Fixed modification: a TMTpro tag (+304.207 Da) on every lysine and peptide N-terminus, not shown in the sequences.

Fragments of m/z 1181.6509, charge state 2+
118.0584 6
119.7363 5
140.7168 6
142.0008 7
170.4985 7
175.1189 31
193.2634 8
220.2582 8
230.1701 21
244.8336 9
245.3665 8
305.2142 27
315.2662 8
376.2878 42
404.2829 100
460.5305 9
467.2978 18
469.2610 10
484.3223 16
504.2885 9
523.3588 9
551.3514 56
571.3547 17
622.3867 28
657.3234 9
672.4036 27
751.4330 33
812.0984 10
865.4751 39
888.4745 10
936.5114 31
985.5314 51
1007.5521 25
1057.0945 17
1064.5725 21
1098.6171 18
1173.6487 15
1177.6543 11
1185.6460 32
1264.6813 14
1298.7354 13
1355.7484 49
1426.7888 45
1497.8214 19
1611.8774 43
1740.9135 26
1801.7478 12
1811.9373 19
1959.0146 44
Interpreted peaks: 175.1189 y1 | 484.3223 y4 | 571.3547 y5 | 672.4036 y6 | 888.4745 y8 | 985.5314 y9 | 1098.6171 y10 | 1185.6460 y11 | 1298.7354 y12 | 1355.7484 y13 | 1426.7888 y14 | 1497.8214 y15 | 1611.8774 y16 | 1740.9135 y17 | 1811.9373 y18 | 1959.0146 y19 | 404.2829 b1 | 551.3514 b2 | 622.3867 b3 | 751.4330 b4 | 865.4751 b5 | 936.5114 b6 | 1007.5521 b7 | 1064.5725 b8 | 1177.6543 b9 | 1264.6813 b10 | 467.2978 y4-NH3 | 376.2878 a1 | 523.3588 a2 | 305.2142 intact tag
First choice: VFAENAAGLSLPSETSPLVR
How sure: 99%
Mods: only the fixed ones | Molecular formula: C99[13C]7H173N25[15N]2O33 | Calculated monoisotopic mass: 2361.2865 Da | Share of listed intensity explained: 83% | Bond coverage: 16 of 19 | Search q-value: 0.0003 | Organism: Mus musculus | Precursor neutral mass: 2361.287 Da | Order taken from the database: S13-E14, P17-V19

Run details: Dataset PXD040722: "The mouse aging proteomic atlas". The sample is from Mus musculus. Recorded for this sample: strain: C57BL/6J; genotype: wild type; mixed in run: ages 6, 15, 24 and 30 months. Proteins were digested with trypsin. Tandem mass spectra were obtained on Orbitrap Fusion Lumos.